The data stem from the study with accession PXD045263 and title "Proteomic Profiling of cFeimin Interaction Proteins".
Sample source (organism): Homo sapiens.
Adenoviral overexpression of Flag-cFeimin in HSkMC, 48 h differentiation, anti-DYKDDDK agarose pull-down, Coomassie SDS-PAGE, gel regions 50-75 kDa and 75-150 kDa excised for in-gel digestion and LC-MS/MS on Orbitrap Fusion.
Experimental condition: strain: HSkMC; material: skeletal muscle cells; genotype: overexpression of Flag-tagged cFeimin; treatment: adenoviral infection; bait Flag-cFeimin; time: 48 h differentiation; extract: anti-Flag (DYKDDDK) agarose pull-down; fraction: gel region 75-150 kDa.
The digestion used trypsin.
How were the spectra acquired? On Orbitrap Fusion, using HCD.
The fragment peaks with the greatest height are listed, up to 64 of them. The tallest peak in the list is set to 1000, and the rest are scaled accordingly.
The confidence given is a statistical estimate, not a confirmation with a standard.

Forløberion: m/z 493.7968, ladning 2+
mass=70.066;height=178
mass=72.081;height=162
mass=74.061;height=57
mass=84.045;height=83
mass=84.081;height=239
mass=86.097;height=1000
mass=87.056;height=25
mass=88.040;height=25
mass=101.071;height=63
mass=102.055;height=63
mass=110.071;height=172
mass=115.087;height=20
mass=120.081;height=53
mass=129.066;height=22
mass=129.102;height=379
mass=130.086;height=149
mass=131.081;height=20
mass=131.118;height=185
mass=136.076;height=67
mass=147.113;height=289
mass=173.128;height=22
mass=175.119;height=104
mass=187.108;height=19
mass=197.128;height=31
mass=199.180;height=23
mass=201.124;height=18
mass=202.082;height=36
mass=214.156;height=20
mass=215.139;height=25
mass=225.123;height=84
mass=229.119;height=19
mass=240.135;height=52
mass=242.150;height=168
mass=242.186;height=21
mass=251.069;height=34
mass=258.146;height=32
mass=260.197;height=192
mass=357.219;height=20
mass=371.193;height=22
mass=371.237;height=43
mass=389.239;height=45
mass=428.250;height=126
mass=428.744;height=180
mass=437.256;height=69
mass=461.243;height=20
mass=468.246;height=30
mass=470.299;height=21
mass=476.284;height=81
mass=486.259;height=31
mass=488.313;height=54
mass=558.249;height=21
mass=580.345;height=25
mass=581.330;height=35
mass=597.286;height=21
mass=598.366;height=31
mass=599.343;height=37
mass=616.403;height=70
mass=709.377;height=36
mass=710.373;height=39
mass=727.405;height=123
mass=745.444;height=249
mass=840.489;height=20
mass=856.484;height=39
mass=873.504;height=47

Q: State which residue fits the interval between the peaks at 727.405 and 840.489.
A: The gap is 113.084, which matches leucine or isoleucine (L/I), residue mass 113.084.

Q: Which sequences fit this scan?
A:
* LQEKVEIK - 99%

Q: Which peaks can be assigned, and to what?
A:
| m/z | ion |
|---|---|
| 72.081 | Imm-V |
| 84.045 | Imm-E-18 |
| 84.081 | Imm-K-17 |
| 86.097 | Imm-L/I |
| 101.071 | Imm-Q |
| 102.055 | Imm-E |
| 129.102 | y1-18 |
| 130.086 | y1-17 |
| 147.113 | y1 |
| 201.124 | internal-VE-28 |
| 214.156 | a2 |
| 225.123 | b2-17 |
| 229.119 | internal-VE |
| 240.135 | internal-EK-18 |
| 242.150 | b2 |
| 242.186 | y2-18 |
| 258.146 | internal-EK |
| 260.197 | y2 |
| 371.193 | b3 |
| 389.239 | y3 |
| 428.250 | y7-18^2+ |
| 428.744 | y7-17^2+ |
| 437.256 | y7^2+ |
| 470.299 | y4-18 |
| 486.259 | internal-EKVE |
| 488.313 | y4 |
| 580.345 | b5-18 |
| 581.330 | b5-17 |
| 616.403 | y5 |
| 710.373 | b6-17 |
| 727.405 | b6 |
| 745.444 | y6 |
| 840.489 | b7 |
| 856.484 | y7-17 |
| 873.504 | y7 |

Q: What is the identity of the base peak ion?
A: Ion: Imm-L/I. m/z: 86.097. Corresponds to the immonium ion of leucine or isoleucine.

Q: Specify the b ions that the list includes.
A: b2, b3, b6 and b7.

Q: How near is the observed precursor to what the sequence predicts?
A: Theoretical m/z 493.7977; mass error -1.8 ppm.

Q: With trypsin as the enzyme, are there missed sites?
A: 1 found, after K4.